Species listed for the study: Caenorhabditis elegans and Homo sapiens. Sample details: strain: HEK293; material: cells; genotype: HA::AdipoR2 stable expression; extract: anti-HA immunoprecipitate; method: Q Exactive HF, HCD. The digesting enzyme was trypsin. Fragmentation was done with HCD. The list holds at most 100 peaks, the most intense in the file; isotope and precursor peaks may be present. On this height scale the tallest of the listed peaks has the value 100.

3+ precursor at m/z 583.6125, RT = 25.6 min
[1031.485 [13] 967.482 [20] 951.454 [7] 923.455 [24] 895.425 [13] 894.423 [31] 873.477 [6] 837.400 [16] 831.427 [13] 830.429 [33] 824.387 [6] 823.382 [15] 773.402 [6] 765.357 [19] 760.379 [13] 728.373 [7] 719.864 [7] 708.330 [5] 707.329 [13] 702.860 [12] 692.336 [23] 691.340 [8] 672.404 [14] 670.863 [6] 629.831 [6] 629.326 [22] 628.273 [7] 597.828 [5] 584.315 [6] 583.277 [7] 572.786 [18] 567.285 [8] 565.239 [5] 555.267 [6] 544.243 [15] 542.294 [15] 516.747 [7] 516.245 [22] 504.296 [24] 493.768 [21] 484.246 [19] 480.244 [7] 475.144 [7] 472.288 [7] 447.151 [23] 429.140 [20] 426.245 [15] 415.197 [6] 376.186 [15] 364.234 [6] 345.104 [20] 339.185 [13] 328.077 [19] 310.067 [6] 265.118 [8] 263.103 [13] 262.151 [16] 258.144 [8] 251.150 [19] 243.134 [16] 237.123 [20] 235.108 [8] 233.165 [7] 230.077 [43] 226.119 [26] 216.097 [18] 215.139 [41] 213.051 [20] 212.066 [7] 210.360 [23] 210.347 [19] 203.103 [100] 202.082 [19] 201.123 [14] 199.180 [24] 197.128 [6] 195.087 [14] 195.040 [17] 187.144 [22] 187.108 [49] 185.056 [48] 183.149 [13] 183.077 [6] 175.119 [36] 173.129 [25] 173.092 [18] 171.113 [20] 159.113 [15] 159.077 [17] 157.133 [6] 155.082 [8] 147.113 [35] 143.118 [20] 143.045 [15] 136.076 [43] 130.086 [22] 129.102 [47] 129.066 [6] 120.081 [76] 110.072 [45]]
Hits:
1) DNDFLLHGHRPPM(+15.99)PS 0.80
2) DNDFLLHGHRP(+15.99)PMPS 0.05
3) DNDFLLHGHRPP(+15.99)MPS 0.05
Interpreted peaks for the leading candidate:
m/z 110.072: immonium H
m/z 120.081: immonium F
m/z 202.082: a2+
m/z 203.103: y2+
m/z 212.066: b2-H2O+
m/z 213.051: b2-NH3+
m/z 230.077: b2+
m/z 328.077: b3-NH3+
m/z 345.104: b3+
m/z 364.234: internal-LLH
m/z 376.186: internal-DFL
m/z 475.144: b4-NH3+
m/z 480.244: y5-CH4SO+
m/z 484.246: y9-CH4SO++
m/z 516.245: y9++
m/z 516.747: y9++ isotope
m/z 544.243: y5+
m/z 572.786: y10++
m/z 629.326: y11++
m/z 629.831: y11++ isotope
m/z 670.863: y12-CH4SO++
m/z 691.340: b12-H2O++
m/z 702.860: y12++
m/z 728.373: y13-CH4SO++
m/z 760.379: y13++
m/z 765.357: b13-NH3++
m/z 773.402: y7-CH4SO+
m/z 830.429: y8-CH4SO+
m/z 831.427: y8-CH4SO+ isotope
m/z 837.400: y7+
m/z 894.423: y8+
m/z 895.425: y8+ isotope
m/z 967.482: y9-CH4SO+
m/z 1031.485: y9+